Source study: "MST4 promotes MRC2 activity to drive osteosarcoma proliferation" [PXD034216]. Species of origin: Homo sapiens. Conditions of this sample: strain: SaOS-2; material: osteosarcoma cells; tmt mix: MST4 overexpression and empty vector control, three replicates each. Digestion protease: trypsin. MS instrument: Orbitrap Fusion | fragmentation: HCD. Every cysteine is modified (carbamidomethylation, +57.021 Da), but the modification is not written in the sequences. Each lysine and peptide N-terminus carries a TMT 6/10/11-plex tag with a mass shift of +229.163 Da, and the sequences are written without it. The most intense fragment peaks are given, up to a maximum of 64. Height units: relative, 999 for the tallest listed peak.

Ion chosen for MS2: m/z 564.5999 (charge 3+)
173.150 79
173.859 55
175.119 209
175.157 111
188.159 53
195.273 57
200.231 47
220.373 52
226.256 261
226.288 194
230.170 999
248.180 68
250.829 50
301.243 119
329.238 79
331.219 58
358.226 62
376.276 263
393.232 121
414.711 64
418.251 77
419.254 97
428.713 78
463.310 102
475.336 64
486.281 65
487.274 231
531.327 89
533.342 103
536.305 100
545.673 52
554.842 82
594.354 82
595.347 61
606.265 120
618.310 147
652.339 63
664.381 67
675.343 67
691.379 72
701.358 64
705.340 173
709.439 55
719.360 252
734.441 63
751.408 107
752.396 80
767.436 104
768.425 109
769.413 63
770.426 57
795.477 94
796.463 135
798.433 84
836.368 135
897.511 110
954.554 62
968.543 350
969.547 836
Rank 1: QEMTHMVNAMDR (prob. 0.99)
Modifications: only the fixed ones; Chemical formula: C65[13C]4H115N20[15N]O22S3; Calculated monoisotopic mass: 1690.7792 Da; Explained intensity: 32%; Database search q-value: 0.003; Protein: Receptor-type tyrosine-protein phosphatase kappa (PTPRK, Q15262); Species: Homo sapiens; Precursor neutral mass: 1690.778 Da; Residues the ladder does not order: N8-D11
Peak assignments:
173.150 79 ?
173.859 55 ?
175.119 209 y1
175.157 111 ?
188.159 53 ?
195.273 57 ?
200.231 47 ?
220.373 52 ?
226.256 261 ?
226.288 194 ?
230.170 999 whole tag
248.180 68 ?
250.829 50 ?
301.243 119 ?
329.238 79 ?
331.219 58 ?
358.226 62 b1
376.276 263 ?
393.232 121 ?
414.711 64 ?
418.251 77 ?
419.254 97 ?
428.713 78 b5 2+
463.310 102 ?
475.336 64 ?
486.281 65 ?
487.274 231 b2
531.327 89 ?
533.342 103 ?
536.305 100 ?
545.673 52 ?
554.842 82 ?
594.354 82 ?
595.347 61 ?
606.265 120 y5
618.310 147 b3
652.339 63 ?
664.381 67 ?
675.343 67 ?
691.379 72 ?
701.358 64 b4-H2O
705.340 173 y6
709.439 55 ?
719.360 252 b4
734.441 63 ?
751.408 107 ?
752.396 80 ?
767.436 104 ?
768.425 109 ?
769.413 63 ?
770.426 57 ?
795.477 94 ?
796.463 135 ?
798.433 84 ?
836.368 135 y7
897.511 110 ?
954.554 62 ?
968.543 350 ?
969.547 836 ?